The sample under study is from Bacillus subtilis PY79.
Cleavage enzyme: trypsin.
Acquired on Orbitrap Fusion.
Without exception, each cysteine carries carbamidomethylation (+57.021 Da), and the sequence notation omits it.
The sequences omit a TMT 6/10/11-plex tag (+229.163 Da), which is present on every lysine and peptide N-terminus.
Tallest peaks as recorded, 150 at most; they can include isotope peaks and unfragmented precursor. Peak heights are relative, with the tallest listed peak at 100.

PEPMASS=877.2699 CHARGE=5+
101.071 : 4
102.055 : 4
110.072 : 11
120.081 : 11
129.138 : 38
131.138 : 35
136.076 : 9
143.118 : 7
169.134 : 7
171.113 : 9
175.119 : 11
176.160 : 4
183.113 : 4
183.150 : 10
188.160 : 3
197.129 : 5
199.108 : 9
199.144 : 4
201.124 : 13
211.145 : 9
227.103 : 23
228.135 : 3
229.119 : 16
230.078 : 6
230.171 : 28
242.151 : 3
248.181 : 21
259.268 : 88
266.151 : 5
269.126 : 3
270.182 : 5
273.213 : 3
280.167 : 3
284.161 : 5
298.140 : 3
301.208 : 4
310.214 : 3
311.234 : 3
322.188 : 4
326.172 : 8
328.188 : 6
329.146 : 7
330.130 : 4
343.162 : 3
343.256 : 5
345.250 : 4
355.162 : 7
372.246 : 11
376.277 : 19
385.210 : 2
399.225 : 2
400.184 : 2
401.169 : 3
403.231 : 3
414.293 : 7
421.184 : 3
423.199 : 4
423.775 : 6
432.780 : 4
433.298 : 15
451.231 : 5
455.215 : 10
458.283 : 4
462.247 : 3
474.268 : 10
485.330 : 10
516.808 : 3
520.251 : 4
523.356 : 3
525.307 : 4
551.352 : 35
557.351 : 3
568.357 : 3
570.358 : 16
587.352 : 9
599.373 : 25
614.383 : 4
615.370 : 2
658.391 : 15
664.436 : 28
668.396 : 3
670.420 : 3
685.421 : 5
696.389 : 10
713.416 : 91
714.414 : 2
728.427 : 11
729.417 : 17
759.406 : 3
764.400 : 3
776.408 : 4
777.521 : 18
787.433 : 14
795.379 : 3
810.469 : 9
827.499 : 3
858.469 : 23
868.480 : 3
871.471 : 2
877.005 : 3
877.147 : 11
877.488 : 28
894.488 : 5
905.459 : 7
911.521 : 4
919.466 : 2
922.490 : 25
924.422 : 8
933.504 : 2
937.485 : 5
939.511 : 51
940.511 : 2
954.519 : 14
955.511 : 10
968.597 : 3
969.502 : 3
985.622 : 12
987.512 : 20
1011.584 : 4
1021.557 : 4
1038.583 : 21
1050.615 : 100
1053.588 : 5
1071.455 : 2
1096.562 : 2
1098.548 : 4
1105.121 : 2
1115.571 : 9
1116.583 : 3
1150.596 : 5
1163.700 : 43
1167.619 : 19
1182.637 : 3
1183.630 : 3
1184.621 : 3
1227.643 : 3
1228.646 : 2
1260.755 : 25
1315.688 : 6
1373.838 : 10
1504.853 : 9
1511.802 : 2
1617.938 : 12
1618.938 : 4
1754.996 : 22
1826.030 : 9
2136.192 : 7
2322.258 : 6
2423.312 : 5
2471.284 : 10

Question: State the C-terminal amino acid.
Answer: R, that is, arginine.

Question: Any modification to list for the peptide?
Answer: Yes. To report: oxidation on M16.

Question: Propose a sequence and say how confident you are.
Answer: IAHIISADLPIVSQIM[+15.9949]PGEHVQFEPVSLQEAEALAVER
Probability: 98%
Also possible: n/a

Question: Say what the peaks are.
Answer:
ion	m/z
y1	175.12
y3	403.23
y4	474.27
y5	587.35
y6	658.39
y7	787.43
y8	858.47
y9	987.51
y10	1115.57
y12	1315.69
y14	1511.80
b1	343.26
b2	414.29
b3	551.35
b4	664.44
b5	777.52
b6++	432.78
b8	1050.62
b9	1163.70
b10	1260.76
b11	1373.84
y9-H2O	969.50
y10-NH3	1098.55
b6-H2O++	423.78
b8-H2O++	516.81
a3	523.36
internal PVS-H2O	266.15
internal PVS	284.16
internal PIV	310.21
internal AHI	322.19
internal DLP	326.17
internal QEA	329.15
internal EAE	330.13
internal AEAL	385.21
internal EAEA	401.17
internal PGEH	421.18
internal GEHV	423.20
internal PGEHV	520.25
internal PIVSQ	525.31
imm. Q	101.07
imm. E	102.06
imm. H	110.07
imm. F	120.08
intact tag	230.17
tag reporter	129.14
tag reporter	131.14
y10 13C	1116.58

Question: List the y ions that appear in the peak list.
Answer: y1, y3, y4, y5, y6, y7, y8, y9, y10, y12 and y14.

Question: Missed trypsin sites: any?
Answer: No site was missed.

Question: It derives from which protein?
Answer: 5-oxoprolinase subunit C (pxpC, Q7WY77), residues 281 to 318.